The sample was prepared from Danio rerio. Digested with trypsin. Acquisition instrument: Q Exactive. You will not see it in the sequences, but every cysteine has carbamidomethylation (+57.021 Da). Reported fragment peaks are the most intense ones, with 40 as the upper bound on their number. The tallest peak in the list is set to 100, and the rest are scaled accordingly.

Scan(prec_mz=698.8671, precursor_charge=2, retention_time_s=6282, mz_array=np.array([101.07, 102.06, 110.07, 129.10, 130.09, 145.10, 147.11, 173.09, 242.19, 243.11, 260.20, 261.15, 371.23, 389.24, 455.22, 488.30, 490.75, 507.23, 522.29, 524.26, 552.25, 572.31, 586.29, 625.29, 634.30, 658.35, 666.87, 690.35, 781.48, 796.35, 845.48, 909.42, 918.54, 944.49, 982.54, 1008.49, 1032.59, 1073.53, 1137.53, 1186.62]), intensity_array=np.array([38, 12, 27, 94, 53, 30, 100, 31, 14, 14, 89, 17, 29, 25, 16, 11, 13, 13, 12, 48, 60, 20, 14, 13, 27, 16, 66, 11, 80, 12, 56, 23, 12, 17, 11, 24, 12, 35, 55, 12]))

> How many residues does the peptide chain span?
Residues: 12.

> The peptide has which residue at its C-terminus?
Residue: lysine (K).

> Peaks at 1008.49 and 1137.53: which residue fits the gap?
Between the peaks lies a gap of 129.04, matching glutamate (E), for which the residue mass is 129.04.

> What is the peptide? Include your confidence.
TAQNHPM(ox)LVELK
ID confidence: 99%

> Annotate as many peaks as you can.
101.07	immonium Q
102.06	immonium E
110.07	immonium H
129.10	y1-H2O
130.09	y1-NH3
145.10	a2
147.11	y1
173.09	b2
242.19	y2-H2O
243.11	QN internal
260.20	y2
371.23	y3-H2O
389.24	y3
455.22	b8(2+)
488.30	y4
524.26	a5
552.25	b5
586.29	PM(ox)LVE internal
666.87	parent-CH4SO(2+)
690.35	parent-NH3(2+)
781.48	y7-CH4SO
796.35	b7
845.48	y7
909.42	b8
918.54	y8-CH4SO
944.49	b9-CH4SO
982.54	y8
1008.49	b9
1073.53	b10-CH4SO
1137.53	b10
1186.62	b11-CH4SO

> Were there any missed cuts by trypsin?
No missed cleavages.